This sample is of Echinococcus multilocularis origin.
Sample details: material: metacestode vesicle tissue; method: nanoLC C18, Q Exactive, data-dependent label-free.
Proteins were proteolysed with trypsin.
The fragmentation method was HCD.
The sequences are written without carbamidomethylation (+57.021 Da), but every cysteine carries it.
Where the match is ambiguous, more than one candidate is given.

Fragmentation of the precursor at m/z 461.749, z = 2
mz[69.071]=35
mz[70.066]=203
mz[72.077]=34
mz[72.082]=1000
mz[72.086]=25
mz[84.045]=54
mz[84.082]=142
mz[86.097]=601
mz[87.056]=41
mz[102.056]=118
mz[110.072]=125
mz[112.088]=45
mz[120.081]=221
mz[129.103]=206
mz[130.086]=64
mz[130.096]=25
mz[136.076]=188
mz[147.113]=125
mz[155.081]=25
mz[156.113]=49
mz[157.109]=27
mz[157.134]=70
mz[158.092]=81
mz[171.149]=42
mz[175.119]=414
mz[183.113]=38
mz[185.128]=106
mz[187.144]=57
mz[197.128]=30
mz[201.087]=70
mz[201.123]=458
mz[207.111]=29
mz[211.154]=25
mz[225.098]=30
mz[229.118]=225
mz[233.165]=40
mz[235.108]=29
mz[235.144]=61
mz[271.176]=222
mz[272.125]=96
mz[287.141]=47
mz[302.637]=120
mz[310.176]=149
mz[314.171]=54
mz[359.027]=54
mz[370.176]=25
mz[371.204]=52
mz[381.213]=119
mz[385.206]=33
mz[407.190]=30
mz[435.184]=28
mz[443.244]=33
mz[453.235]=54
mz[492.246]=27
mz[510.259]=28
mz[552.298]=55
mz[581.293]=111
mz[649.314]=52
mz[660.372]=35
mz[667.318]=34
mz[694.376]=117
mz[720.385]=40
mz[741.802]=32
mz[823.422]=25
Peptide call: VEIAEAYK, 0.99
Elemental formula: C42H67N9O14
Intensity explained: 63%
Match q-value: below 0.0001
Protein match: Annexin (EmuJ_000041200, A0A087VWP5)
Protein positions: 58-65
Order not fixed by the main ion series: none
Assigned peaks: 147.11 -> y1; 310.18 -> y2; 381.21 -> y3; 510.26 -> y4; 581.29 -> y5; 694.38 -> y6; 823.42 -> y7; 229.12 -> b2; 129.10 -> y1-18; 130.09 -> y1-17; 492.25 -> y4-18; 201.12 -> a2; 453.24 -> parent-17^2; 157.13 -> int. IA-28; 185.13 -> int. IA; 201.09 -> int. AE; 207.11 -> int. AY-28; 235.11 -> int. AY; 272.13 -> int. AEA; 314.17 -> int. EIA; 385.21 -> int. IAEA; 435.18 -> int. AEAY; 72.08 -> Imm-V; 84.05 -> Imm-E-18; 84.08 -> Imm-K-17; 86.10 -> Imm-L/I; 102.06 -> Imm-E; 136.08 -> Imm-Y